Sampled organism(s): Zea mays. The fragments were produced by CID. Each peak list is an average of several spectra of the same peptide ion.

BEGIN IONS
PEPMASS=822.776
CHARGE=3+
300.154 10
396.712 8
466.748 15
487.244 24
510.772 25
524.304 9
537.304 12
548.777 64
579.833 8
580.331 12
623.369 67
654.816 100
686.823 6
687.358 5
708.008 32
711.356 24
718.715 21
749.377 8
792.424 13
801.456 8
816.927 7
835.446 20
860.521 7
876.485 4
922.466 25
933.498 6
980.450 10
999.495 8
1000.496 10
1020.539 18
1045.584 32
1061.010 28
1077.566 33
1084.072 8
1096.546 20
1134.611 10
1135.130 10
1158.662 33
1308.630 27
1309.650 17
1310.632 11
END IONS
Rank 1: VAEPLLPDPLLPDPPSQSLPENK (prob. 0.90)
Molecular formula: C112H180N26O36 | Calculated mass: 2465.3054 Da | Explained intensity: 61% | Bonds covered: 9 of 22
Interpreted peaks:
487.24: y4
687.36: y6
999.50: y9
1096.55: y10
548.78: y10++
1308.63: y12
654.82: y12++
711.36: y13++
922.47: y17++
1084.07: y20++
300.15: b3
623.37: b6
835.45: b8
1045.58: b10
1158.66: b11
1309.65: y12 iso1
1310.63: y12 iso2